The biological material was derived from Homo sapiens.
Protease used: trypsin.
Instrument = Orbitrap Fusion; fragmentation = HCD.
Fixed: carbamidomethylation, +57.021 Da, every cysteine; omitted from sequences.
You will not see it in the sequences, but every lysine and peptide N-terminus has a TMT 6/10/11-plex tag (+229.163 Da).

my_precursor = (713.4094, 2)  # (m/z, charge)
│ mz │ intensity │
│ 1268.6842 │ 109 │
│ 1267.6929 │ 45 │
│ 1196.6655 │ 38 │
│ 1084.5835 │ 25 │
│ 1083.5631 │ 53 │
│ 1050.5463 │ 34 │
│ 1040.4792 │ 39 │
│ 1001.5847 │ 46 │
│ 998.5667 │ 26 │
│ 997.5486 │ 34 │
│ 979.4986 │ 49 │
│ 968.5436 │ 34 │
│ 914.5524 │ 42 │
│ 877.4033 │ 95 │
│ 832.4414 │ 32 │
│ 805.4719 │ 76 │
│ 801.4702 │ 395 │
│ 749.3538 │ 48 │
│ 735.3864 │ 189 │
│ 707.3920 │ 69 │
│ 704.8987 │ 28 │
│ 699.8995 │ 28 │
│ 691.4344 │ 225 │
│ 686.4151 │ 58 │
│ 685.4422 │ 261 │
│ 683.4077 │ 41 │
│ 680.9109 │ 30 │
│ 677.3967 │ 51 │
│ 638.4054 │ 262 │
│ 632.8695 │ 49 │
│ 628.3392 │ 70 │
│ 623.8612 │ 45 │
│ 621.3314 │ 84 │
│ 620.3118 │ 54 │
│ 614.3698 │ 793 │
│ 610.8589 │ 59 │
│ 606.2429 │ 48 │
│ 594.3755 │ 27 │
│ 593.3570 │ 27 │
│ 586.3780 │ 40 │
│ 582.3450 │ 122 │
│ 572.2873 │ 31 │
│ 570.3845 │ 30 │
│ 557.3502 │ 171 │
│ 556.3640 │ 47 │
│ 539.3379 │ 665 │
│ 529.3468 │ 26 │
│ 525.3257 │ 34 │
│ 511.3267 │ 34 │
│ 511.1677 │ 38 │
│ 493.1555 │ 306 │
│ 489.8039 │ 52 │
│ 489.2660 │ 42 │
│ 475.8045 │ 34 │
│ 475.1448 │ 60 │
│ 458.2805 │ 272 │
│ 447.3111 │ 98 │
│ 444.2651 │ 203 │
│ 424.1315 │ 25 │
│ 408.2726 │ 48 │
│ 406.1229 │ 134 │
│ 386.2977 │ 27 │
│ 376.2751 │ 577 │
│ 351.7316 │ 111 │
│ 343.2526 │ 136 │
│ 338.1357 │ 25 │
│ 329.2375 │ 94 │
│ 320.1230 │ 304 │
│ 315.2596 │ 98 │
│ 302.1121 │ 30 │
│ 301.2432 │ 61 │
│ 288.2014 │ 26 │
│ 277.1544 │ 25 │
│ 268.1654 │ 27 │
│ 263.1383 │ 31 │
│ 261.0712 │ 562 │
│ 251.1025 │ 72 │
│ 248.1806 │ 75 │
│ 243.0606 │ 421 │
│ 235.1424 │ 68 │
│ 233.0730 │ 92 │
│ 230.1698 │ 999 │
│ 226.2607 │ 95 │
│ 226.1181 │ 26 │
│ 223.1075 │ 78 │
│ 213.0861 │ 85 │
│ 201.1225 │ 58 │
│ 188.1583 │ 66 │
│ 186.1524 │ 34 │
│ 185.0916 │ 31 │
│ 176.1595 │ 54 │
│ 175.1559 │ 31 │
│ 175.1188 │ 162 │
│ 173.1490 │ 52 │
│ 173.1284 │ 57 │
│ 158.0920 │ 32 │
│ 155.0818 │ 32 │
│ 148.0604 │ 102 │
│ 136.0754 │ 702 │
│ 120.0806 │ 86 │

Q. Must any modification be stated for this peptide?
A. Nope.

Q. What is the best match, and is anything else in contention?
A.
* IDYNPFAK (confidence 0.99)

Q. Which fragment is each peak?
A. {"120.0806": "immonium F", "136.0754": "immonium Y", "230.1698": "tag ion", "315.2596": "a1", "343.2526": "b1", "376.2751": "y1", "447.3111": "y2", "458.2805": "b2", "593.3570": "a3", "594.3755": "y3", "691.4344": "y4", "704.8987": "parent-NH3++", "707.3920": "a4", "735.3864": "b4", "805.4719": "y5", "832.4414": "b5", "968.5436": "y6", "979.4986": "b6", "1050.5463": "b7", "1083.5631": "y7"}

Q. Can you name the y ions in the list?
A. y1, y2, y3, y4, y5, y6 and y7.

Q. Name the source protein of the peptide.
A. MAX gene-associated protein (MGA, Q8IWI9), residues 249 to 256.